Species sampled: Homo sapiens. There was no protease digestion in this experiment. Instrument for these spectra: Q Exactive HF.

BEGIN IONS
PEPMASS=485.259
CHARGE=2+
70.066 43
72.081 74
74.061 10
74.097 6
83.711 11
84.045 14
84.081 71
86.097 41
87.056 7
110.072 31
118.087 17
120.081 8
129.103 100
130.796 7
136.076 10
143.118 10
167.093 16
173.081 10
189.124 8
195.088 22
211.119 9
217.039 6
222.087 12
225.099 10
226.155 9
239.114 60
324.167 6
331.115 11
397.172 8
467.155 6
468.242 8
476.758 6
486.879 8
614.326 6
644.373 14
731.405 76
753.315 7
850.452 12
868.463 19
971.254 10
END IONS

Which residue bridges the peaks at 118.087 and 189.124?
The residue mass of alanine (A) is 71.037, which matches the gap of 71.037.

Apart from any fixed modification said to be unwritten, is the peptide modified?
Negative.

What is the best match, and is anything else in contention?
THSGREIAV (99%)

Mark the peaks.
y1 +V (118.087), y2 +A (189.124), y6 (644.373), y7 +S (731.405), y8 +H (868.463), b2 +TH (239.114), y8-18 (850.452), a1 (74.061), a2 (211.119), internal HS (225.099), imm. V (72.081), imm. E-18 (84.045), imm. L/I (86.097), imm. H (110.072)

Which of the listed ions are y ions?
y1, y2, y6, y7 and y8.

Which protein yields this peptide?
Cytoplasmic dynein 1 intermediate chain 2 (DYNC1I2, Q13409), residues 579 to 587.

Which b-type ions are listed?
b2.